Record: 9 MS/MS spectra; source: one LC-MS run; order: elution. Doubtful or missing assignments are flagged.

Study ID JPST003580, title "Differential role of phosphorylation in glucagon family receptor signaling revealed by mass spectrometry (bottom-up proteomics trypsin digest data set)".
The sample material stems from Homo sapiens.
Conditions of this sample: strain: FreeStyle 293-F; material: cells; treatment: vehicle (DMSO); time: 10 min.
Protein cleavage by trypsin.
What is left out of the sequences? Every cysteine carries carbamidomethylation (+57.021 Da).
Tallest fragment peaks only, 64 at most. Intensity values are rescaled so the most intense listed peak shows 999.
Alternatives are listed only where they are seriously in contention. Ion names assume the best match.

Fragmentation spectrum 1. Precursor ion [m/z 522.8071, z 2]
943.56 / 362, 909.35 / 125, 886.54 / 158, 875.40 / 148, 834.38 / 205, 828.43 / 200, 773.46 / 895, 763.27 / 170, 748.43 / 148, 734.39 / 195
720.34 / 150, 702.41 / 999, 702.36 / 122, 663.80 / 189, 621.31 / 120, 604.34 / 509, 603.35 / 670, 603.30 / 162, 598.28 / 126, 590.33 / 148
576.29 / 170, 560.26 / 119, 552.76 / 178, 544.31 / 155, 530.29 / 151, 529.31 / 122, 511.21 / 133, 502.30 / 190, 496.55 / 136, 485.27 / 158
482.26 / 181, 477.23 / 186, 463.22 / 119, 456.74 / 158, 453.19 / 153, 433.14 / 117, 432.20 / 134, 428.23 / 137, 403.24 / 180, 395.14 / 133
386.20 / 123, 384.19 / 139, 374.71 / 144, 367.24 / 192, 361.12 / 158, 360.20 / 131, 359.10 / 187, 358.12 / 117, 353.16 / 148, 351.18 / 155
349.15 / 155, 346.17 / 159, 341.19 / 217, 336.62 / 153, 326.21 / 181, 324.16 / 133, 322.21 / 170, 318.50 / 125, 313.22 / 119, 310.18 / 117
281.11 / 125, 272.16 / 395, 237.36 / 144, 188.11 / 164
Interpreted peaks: {"272.16": "b_3", "386.20": "y_4-NH3", "485.27": "y_5-NH3", "502.30": "y_5", "603.35": "y_6", "702.41": "y_7", "773.46": "y_8", "886.54": "y_9", "943.56": "y_10"}
Proposed peptides:
#1 TGLAVTVGQAK (almost certain)

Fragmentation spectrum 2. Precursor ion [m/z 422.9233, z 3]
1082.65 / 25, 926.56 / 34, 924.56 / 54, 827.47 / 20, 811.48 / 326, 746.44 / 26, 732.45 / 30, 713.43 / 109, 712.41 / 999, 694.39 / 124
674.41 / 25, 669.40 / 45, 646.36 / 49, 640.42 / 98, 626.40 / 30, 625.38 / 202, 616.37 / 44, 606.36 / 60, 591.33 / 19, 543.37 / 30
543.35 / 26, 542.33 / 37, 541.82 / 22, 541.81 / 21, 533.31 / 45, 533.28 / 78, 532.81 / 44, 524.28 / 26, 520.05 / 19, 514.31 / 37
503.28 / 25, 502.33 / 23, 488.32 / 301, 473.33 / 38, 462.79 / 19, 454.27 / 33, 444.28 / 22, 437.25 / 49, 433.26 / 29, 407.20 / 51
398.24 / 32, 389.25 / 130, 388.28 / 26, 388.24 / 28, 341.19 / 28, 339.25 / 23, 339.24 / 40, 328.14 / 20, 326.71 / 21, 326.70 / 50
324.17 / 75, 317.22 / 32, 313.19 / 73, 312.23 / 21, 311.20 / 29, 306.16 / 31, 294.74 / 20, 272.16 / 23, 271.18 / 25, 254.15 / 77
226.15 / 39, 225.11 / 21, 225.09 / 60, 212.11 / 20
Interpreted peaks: {"254.15": "internal LGT-H2O", "271.18": "y_2-NH3", "272.16": "internal LGT", "313.19": "y_5++", "324.17": "internal VSH", "389.25": "y_3", "437.25": "internal LVSH", "454.27": "y_8-NH3++", "462.79": "y_8++", "488.32": "y_4", "532.81": "y_10-H2O++", "533.31": "y_10-NH3++", "541.82": "y_10++", "625.38": "y_5", "694.39": "y_6-H2O", "712.41": "y_6", "811.48": "y_7", "924.56": "y_8", "1082.65": "y_10"}
Proposed peptides:
#1 ALGTLVSHVTLR (almost certain)

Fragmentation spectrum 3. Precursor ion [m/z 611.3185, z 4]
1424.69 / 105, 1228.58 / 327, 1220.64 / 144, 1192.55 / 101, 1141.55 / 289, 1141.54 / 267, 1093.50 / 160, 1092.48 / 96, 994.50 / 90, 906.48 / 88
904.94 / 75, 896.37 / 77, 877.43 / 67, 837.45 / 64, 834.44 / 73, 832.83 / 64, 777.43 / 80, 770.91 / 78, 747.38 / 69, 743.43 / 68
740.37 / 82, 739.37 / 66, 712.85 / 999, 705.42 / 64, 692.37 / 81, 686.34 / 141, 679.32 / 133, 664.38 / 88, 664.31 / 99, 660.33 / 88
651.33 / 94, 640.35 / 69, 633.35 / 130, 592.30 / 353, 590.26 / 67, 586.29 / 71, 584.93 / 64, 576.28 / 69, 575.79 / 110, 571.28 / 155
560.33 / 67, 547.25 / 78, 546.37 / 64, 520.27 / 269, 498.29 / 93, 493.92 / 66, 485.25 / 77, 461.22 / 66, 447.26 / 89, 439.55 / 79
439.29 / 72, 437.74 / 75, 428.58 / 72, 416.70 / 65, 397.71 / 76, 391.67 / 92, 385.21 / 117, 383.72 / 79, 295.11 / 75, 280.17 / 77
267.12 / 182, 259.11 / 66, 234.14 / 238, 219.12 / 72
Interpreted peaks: {"234.14": "y_2", "385.21": "internal LAEA", "571.28": "y_11++", "592.30": "y_6", "712.85": "y_14++", "739.37": "y_7", "834.44": "b_7", "904.94": "y_18++", "1141.54": "y_11", "1228.58": "y_12", "1424.69": "y_14"}
Proposed peptides:
#1 LLYMLAEALPVSHGAHFSGDVSK (highly likely)

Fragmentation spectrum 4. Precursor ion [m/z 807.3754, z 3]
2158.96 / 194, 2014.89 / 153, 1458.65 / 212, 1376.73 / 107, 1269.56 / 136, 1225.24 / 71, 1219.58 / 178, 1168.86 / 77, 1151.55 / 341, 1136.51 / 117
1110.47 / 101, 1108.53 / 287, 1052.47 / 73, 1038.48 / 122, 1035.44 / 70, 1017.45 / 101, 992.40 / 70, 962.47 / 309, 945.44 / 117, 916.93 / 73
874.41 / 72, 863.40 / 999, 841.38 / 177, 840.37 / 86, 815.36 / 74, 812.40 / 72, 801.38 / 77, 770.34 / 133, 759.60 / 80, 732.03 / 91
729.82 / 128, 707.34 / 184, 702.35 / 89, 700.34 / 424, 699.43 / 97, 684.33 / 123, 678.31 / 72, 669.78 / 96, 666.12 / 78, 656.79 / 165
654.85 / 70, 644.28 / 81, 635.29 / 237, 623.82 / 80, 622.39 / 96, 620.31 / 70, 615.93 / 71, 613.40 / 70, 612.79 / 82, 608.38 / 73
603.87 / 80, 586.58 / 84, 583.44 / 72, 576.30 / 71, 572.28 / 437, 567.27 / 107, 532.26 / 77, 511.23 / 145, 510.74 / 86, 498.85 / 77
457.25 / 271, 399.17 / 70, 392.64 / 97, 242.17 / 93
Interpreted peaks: {"457.25": "y_4", "572.28": "y_5", "635.29": "y_10++", "700.34": "y_6", "801.38": "prec-H2O+++", "840.37": "b_7", "863.40": "y_7", "945.44": "y_8-NH3", "962.47": "y_8", "1038.48": "b_9", "1151.55": "b_10", "1269.56": "y_10", "1458.65": "b_12"}
Proposed peptides:
#1 FLYGCQAPTICFVYQDPQGR (highly likely)

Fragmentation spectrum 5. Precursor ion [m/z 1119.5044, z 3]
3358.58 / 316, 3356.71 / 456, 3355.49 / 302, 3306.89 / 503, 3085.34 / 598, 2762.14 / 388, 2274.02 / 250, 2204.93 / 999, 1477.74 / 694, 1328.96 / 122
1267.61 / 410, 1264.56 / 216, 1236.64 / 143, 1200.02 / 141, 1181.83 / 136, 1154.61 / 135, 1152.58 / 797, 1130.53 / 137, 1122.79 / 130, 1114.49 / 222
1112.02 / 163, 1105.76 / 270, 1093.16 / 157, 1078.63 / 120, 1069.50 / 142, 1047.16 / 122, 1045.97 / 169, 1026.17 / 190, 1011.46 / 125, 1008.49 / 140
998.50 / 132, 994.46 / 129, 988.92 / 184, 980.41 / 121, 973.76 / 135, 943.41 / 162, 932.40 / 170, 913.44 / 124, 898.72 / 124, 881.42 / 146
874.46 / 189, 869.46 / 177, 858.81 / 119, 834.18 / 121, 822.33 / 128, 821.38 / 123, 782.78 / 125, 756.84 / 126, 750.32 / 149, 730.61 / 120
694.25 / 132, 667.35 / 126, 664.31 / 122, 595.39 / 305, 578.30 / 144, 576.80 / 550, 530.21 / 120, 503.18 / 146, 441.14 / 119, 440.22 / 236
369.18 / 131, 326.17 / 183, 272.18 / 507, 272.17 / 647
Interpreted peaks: {"272.17": "y_2", "326.17": "internal PLD", "440.22": "internal DINP", "576.80": "y_10++", "595.39": "y_5", "869.46": "y_7", "980.41": "b_16-NH3++", "988.92": "b_16++", "998.50": "y_8", "1112.02": "y_19++", "1152.58": "y_10", "1267.61": "y_11", "1477.74": "y_13", "2204.93": "b_18", "2762.14": "b_23", "3085.34": "b_26"}
Proposed peptides:
#1 HLWNGTFDYENCDINPLDPGECNPLIPR (highly likely)

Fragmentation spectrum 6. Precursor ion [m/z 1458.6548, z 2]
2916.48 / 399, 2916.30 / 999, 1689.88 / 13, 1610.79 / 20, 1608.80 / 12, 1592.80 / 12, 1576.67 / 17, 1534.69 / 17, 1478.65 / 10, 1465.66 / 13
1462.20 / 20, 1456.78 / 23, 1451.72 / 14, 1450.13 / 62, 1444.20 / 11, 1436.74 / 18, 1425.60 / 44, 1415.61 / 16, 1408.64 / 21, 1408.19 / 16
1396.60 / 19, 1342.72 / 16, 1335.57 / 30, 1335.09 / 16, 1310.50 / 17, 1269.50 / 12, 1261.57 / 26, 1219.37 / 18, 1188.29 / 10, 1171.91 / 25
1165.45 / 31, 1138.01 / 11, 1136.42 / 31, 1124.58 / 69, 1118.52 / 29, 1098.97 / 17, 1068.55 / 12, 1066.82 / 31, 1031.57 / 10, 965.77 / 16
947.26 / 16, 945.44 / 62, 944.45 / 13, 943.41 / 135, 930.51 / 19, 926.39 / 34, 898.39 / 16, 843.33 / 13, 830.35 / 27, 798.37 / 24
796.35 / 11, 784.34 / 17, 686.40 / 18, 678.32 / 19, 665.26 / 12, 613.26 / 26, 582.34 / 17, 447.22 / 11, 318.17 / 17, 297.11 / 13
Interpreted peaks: {"318.17": "y_3", "447.22": "y_4", "665.26": "b_6-H2O", "943.41": "b_8", "1450.13": "prec-NH3++", "1534.69": "y_13", "1608.80": "b_14", "2916.30": "prec"}
Proposed peptides:
#1 TFFGDDFIPNDILIGCEEEEQENGK (about even)

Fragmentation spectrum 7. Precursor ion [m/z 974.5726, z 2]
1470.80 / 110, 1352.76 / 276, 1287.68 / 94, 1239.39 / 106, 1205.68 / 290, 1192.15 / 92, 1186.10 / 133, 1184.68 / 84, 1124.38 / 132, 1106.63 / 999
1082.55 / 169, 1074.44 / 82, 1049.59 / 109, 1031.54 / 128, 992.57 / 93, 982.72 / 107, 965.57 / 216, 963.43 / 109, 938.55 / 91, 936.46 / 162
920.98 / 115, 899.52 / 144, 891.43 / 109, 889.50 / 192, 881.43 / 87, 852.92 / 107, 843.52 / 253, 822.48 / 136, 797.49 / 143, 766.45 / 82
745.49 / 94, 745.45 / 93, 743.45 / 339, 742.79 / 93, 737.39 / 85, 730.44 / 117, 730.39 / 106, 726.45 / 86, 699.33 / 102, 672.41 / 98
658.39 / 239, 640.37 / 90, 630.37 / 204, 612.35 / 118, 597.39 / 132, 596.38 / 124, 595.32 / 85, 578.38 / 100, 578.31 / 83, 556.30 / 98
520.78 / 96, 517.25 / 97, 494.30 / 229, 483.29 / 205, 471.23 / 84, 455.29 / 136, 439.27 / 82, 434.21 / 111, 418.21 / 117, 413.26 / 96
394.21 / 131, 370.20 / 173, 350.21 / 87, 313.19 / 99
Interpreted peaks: {"313.19": "b_4", "370.20": "b_5", "483.29": "b_6", "494.30": "y_4", "596.38": "b_7", "743.45": "b_8", "822.48": "y_8", "899.52": "b_10", "938.55": "b_11-H2O", "965.57": "prec-H2O++", "992.57": "y_10", "1049.59": "y_11", "1106.63": "y_12", "1205.68": "y_13", "1352.76": "y_14"}
Proposed peptides:
#1 IAGAGLLFVGGGIGGTILYAK (almost certain)

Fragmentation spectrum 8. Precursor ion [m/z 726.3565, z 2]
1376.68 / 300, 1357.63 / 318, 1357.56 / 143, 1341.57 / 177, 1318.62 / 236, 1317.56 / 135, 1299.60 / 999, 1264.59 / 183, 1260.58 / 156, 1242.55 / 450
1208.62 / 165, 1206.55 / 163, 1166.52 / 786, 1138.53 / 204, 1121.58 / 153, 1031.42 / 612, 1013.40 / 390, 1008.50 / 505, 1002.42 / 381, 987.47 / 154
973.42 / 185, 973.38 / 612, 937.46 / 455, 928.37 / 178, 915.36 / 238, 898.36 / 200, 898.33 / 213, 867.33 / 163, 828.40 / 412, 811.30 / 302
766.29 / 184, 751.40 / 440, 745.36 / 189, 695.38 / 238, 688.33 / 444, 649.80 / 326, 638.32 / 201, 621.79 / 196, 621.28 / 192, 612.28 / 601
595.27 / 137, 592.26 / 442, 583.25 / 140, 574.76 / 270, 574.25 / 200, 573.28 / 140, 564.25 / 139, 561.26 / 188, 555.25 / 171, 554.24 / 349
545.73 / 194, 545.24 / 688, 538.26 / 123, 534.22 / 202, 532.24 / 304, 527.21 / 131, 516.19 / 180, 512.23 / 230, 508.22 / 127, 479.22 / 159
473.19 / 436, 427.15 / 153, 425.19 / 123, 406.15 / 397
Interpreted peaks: -
Proposed peptides: no peptide assigned

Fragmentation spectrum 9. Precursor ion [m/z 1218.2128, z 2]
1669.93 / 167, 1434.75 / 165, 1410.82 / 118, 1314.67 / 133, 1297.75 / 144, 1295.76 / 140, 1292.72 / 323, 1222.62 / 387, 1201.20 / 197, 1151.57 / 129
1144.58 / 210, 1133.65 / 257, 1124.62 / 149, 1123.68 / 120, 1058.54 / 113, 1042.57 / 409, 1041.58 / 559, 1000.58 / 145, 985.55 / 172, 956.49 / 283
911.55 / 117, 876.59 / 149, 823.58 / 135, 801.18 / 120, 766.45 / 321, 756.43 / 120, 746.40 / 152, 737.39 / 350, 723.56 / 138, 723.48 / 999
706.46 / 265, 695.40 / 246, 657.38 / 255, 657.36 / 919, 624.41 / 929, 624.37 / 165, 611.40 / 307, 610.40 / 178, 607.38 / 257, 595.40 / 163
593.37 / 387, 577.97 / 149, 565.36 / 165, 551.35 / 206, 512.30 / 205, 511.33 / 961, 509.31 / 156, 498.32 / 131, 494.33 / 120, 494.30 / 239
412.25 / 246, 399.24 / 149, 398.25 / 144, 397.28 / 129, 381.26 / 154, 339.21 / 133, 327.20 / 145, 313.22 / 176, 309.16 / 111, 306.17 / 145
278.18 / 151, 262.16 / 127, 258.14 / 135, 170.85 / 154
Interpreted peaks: {"339.21": "b_4", "551.35": "b_6", "657.36": "y_7", "695.40": "b_8", "756.43": "y_8", "766.45": "b_9", "1041.58": "y_11", "1124.62": "y_24-NH3++", "1295.76": "b_14", "1669.93": "y_17"}
Proposed peptides:
#1 AVPAVLGSAGLVFLVGEVVPAAVSGR (highly likely)